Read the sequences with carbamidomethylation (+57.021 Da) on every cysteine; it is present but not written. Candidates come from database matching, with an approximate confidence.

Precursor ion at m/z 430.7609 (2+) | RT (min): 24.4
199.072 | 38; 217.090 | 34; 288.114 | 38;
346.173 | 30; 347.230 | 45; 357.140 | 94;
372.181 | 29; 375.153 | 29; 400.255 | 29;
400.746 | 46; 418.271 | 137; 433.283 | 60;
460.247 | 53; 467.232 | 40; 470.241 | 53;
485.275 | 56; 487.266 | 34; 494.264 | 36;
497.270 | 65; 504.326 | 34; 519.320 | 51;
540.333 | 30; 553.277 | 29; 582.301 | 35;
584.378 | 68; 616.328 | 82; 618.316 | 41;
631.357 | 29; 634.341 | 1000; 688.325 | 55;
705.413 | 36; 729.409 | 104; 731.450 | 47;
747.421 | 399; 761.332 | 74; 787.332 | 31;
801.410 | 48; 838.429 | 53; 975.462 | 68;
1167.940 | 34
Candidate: LIDTASLK
Certainty: 99%
Elemental formula: C38H69N9O13; Monoisotopic mass: 859.5015 Da; Error: +6.7 ppm; Explained intensity: 57%; Cleavages seen: 5 of 7; Neutral mass: 859.507 Da
Peak identities:
y(6): 634.34
y(7): 747.42
y(4): 418.27
y(7)-18: 729.41
y(6)-18: 616.33
y(5): 519.32
y(3): 347.23
internal-DTAS: 375.15
y(4)-18: 400.26

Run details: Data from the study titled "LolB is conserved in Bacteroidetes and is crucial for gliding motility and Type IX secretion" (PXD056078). organism=Flavobacterium johnsoniae. The peptides come from proteins digested with trypsin. The instrument in this experiment was timsTOF Pro.